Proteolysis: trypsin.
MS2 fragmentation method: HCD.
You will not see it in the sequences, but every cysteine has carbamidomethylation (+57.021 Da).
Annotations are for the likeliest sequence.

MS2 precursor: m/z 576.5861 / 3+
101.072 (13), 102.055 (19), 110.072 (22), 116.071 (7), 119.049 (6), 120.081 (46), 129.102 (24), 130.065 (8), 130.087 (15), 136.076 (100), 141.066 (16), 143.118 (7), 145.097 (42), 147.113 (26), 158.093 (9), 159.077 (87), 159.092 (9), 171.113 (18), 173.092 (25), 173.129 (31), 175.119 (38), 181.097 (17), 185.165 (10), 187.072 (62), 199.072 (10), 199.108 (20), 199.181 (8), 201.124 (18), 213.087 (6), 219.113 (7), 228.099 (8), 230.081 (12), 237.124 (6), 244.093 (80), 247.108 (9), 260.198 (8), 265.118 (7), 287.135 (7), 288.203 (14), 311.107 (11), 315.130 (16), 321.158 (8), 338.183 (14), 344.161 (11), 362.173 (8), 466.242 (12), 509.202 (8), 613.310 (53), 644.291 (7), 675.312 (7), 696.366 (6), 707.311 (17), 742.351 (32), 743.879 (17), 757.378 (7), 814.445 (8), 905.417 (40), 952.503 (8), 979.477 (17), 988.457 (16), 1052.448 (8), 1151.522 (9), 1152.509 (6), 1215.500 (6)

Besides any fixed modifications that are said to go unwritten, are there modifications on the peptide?
Yes, oxidation on M8.

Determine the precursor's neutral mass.
By the relation M = (m/z − 1.00728) × 3, M is 1726.736 Da.

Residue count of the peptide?
14 amino acid residues.

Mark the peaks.
175.12: y1
338.18: y2
466.24: y3
613.31: y4
742.35: y5
905.42: y6
1052.45: y7
707.31: y10 2+
187.07: b2
244.09: b3
315.13: b4
158.09: y1-NH3
321.16: y2-NH3
988.46: y7-CH4SO
1151.52: y8-CH4SO
675.31: y10-CH4SO 2+
159.08: a2
287.14: a4
171.11: int(PT-CO)
181.10: int(PT-H2O)
199.11: int(PT)
237.12: int(TY-CO)
247.11: int(TY-H2O)
265.12: int(TY)
311.11: int(YM[+15.9949])
344.16: int(PTY-H2O)
362.17: int(PTY)
101.07: immonium Q
102.06: immonium E
120.08: immonium F
136.08: immonium Y

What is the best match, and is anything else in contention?
DAGAPTYM[+15.9949]YEFQYR, probability 0.99